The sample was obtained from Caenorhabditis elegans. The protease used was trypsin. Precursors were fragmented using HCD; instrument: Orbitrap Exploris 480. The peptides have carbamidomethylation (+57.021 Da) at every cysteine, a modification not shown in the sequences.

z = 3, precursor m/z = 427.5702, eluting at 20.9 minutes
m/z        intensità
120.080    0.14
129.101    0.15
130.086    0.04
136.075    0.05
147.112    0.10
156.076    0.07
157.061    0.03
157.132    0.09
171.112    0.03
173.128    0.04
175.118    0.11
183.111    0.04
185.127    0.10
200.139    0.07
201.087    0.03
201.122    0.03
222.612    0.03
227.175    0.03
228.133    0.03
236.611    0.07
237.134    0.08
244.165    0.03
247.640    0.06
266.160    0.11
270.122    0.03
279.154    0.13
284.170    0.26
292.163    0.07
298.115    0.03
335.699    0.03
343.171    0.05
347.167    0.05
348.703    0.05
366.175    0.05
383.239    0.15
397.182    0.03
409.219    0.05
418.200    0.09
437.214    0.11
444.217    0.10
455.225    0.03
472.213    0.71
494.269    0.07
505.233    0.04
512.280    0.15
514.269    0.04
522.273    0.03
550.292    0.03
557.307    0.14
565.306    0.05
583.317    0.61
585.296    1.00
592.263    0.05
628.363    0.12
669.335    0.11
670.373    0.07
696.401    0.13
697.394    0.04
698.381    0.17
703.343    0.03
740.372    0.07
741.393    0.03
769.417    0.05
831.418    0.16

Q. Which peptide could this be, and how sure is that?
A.
#1 ARDELLAEVHK [near certain]

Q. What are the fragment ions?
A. y1 (147.112), y2 (284.170), y3 (383.239), y4 (512.280), y5 (583.317), y5++ (292.163), y6 (696.401), y6++ (348.703), b3 (343.171), b4 (472.213), b4++ (236.611), b5 (585.296), b6 (698.381), b7 (769.417), y1-H2O (129.101), y1-NH3 (130.086), y2-H2O (266.160), y4-H2O (494.269), y4-H2O++ (247.640), y5-H2O (565.306), a4 (444.217), internal LA-CO (157.132), internal LA (185.127), internal AE (201.087), internal LL (227.175), internal VH (237.134), internal EVH (366.175), internal AEVH (437.214)

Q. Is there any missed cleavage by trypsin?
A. The count is 1, after R2.